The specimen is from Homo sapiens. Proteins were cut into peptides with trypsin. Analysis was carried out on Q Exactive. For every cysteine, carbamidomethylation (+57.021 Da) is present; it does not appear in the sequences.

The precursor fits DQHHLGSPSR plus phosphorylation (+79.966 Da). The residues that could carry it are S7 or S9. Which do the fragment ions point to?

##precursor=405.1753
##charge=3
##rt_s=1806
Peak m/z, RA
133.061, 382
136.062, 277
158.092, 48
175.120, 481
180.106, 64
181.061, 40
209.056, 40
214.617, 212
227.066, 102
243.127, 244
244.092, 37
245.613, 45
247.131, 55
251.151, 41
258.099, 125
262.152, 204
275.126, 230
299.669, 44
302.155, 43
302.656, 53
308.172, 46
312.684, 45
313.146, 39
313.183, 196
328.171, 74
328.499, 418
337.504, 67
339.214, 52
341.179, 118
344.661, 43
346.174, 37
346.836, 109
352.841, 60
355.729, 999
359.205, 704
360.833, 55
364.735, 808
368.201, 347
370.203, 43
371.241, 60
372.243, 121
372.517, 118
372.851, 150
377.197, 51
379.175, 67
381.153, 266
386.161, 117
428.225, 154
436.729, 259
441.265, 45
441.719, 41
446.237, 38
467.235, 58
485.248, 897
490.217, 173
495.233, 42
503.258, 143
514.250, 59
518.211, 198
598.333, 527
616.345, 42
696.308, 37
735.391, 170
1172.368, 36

y3^2 at 180.106, y2 at 262.152 and y3 at 359.205 can be explained by S7 but not by S9. S7 bears the modification, and the peptide is DQHHLGS[+79.9663]PSR.

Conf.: near certain, 99%
Identified fragments: y1-17 (158.092), y1 (175.120), y3^2 (180.106), y4-98^2 (214.617), b2-17 (227.066), y5-98^2 (243.127), b2 (244.092), int(HH-28) (247.131), int(HL) (251.151), y2 (262.152), int(HH) (275.126), y6-98^2 (299.669), int(HLG) (308.172), b6^2 (344.661), y3 (359.205), y7-98^2 (368.201), parent-98^3 (372.517), parent-98^3 13C (372.851), b7-98^2 (379.175), b3 (381.153), y4-98 (428.225), y8-98^2 (436.729), y5-98 (485.248), a4 (490.217), b4 (518.211), y6-98 (598.333), y6 (696.308), y7-98 (735.391)